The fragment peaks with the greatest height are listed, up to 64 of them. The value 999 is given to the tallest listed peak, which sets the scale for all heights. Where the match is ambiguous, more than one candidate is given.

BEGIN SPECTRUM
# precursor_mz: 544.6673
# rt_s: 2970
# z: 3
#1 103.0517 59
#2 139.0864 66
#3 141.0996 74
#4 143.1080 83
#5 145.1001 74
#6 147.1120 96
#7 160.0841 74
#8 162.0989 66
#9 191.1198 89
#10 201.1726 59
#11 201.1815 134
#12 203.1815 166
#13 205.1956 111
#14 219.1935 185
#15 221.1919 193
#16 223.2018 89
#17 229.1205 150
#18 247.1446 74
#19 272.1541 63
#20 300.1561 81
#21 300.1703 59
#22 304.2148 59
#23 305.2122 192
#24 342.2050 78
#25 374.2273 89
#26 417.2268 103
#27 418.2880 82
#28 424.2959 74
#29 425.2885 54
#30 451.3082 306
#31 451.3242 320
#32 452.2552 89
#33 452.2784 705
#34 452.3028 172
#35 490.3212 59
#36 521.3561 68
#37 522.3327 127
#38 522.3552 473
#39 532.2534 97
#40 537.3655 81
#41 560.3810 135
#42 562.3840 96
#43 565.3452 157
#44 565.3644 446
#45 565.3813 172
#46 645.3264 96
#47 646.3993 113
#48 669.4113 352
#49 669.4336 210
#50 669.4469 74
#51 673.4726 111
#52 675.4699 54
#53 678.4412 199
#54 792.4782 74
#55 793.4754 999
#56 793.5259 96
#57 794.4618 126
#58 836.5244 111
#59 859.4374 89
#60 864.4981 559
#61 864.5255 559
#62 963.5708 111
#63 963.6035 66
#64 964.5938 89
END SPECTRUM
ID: [iTRAQ8plex]-FLLDAVFAK[iTRAQ8plex]
Confidence: 99%
Mods: an iTRAQ 8-plex tag on the N-terminus and an iTRAQ 8-plex tag on K9
Monoisotopic mass: 1630.9908 Da
Precursor error: -6.6 ppm
Intensity explained: 43%
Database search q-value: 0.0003
Observed mass: 1630.980 Da
Annotated peaks: y1 = 451.3242, y2 = 522.3552, y3 = 669.4336, b1 = 452.2784, b2 = 565.3644, b3 = 678.4412, b4 = 793.4754, b5 = 864.5255, b6 = 963.5708, a2 = 537.3655, int. LDA = 300.1561, int. LLD = 342.2050, tag ion = 305.2122

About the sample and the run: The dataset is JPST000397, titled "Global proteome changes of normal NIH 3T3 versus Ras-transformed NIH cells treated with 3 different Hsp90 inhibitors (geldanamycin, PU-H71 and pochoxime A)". Organism: Mus musculus. Sample conditions: material: cultured fibroblast cells; time: 24 h treatment; medium: DMEM with 10% fetal bovine serum; mixed in run: normal NIH-3T3 and Ras-transformed NIH-3T3 cells treated with vehicle (DMSO), geldanamycin, PU-H71 or pochoxime A. The proteins had been digested by trypsin. Instrument: TripleTOF 5600.